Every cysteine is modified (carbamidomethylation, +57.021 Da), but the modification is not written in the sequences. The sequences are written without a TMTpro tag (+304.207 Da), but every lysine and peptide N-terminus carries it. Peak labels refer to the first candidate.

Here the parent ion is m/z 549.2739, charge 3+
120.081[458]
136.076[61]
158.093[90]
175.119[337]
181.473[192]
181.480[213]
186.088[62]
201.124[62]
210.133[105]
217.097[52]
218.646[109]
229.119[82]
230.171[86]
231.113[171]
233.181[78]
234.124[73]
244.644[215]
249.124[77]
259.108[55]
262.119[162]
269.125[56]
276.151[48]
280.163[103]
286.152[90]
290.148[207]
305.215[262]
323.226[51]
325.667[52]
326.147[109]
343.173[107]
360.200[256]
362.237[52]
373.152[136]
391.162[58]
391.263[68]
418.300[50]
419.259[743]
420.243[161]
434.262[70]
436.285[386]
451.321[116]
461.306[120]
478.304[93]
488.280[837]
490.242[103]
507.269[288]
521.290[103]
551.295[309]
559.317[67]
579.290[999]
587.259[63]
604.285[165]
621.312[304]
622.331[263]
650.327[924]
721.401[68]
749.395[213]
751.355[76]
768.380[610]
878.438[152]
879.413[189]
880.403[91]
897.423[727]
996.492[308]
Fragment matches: y1+ +R = 175.12; y3+ +GQ = 360.20; y4+ +F = 507.27; y5+ +N = 621.31; y6+ +F = 768.38; y7+ +E = 897.42; y8+ +V = 996.49; b1+ +N = 419.26; b2+ +C = 579.29; b3+ +A = 650.33; b4+ +V = 749.40; b5+ +E = 878.44; y1-NH3+ = 158.09; y2-NH3+ = 286.15; y3-NH3+ = 343.17; y4-NH3+ = 490.24; y5-NH3+ = 604.29; y6-NH3+ = 751.36; y7-H2O+ = 879.41; y7-NH3+ = 880.40; a1+ = 391.26; a2+ = 551.30; a3+ = 622.33; a4+ = 721.40; internal GQ = 186.09; internal VE-CO = 201.12; internal VE = 229.12; internal FN-CO = 234.12; internal FN = 262.12; internal EFN-H2O = 373.15; internal EFN = 391.16; imm. F = 120.08; whole tag = 305.22
Call: NCAVEFNFGQR
Estimated probability: 0.99
Modifications: only the fixed ones
Chemical formula: C65[13C]7H109N19[15N]2O21S
Precursor mass error: -0.3 ppm
Explained intensity: 68%
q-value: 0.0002
Neutral mass: 1644.800 Da
Order not fixed by the main ion series: G9-Q10

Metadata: The study covers Homo sapiens and Mus musculus. The study tests whether the enzyme PCMT1 forms the C-terminal cyclic imide degron recognised by cereblon (CRBN), and how PCMT1 and CRBN regulate substrates such as GLUL and PPA1. The deposited runs are high-pH fractions of one TMT-multiplexed proteome of hippocampus from wild-type and Crbn knockout mice, with 4 mice per genotype. Experimental condition: run type: fraction series; material: hippocampus; tmt channels: wild type and Crbn knockout mice (4 each); fraction: 10. The digest was prepared with trypsin. Which instrument and fragmentation? Orbitrap Eclipse and HCD.